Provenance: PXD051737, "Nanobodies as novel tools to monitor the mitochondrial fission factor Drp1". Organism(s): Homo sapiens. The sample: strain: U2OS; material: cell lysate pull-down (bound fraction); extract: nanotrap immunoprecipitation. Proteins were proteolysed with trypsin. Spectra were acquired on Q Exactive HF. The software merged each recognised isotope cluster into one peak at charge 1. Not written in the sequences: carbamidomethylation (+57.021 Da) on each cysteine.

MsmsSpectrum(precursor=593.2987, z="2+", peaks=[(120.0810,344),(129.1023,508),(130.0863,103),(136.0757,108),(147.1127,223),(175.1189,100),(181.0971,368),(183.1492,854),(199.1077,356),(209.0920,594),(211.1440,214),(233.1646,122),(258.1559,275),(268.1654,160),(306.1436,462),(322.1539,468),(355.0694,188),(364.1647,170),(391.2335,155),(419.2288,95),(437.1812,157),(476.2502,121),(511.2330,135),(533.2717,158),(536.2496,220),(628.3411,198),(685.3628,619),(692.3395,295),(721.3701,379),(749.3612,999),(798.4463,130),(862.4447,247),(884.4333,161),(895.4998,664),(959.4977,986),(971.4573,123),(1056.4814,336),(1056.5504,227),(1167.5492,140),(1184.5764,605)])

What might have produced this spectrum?
EPPLGGVVDM(+15.99)R
How sure: high

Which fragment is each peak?
749.36 y7, 959.50 y9, 183.15 int. PL-CO, 895.50 y9-CH4SO, 685.36 y7-CH4SO, 209.09 b2-H2O, 322.15 y2, 306.14 b3-H2O, 199.11 a2, 692.34 y6, 258.16 y2-CH4SO, 862.44 y8, 1056.55 y10, 536.25 y4, 211.14 int. PL, 628.34 y6-CH4SO, 268.17 int. PLG, 533.27 b6-H2O, 437.18 y3, 798.45 y8-CH4SO, 476.25 b5-H2O, 175.12 y1, 419.23 b4-H2O